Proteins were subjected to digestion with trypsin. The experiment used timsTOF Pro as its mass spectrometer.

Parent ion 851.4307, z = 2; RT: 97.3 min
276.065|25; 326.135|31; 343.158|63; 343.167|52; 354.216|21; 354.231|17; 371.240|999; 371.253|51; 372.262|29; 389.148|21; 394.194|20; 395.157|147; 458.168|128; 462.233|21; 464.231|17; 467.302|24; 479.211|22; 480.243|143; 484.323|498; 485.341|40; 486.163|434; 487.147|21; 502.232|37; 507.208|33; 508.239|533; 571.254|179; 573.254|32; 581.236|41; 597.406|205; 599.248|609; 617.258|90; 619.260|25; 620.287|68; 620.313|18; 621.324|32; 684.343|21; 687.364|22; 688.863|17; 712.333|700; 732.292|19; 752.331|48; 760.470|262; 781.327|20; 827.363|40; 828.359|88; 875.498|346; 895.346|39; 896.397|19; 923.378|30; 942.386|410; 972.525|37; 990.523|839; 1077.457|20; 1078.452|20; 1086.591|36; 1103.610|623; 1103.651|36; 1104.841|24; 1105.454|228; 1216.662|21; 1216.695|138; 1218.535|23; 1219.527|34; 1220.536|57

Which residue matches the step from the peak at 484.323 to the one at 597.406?
The spacing of 113.083 matches leucine or isoleucine (L/I), whose residue mass is 113.084.

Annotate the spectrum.
internal-DC(cam) = 276.065, b3 = 326.135, y3-NH3 = 354.216, y3 = 371.240, internal-DC(cam)L = 389.148, a4 = 458.168, y4-NH3 = 467.302, y4 = 484.323, b4 = 486.163, internal-DC(cam)LL = 502.232, internal-LDDY = 507.208, a5 = 571.254, b5-H2O = 581.236, y5 = 597.406, b5 = 599.248, y11++ = 688.863, b6 = 712.333, y6 = 760.470, b7 = 827.363, y7 = 875.498, b8 = 942.386, y8-H2O = 972.525, y8 = 990.523, a9 = 1077.457, a9 iso1 = 1078.452, y9-NH3 = 1086.591, y9 = 1103.610, b9 = 1105.454, y10 = 1216.695, b10 = 1218.535

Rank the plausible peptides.
  (pyro)-QVDC(cam)LLDDYIIPVR 0.99

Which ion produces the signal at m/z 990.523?
The peak at m/z 990.523 is y8: the last 8 residues (DDYIIPVR), charge 1+.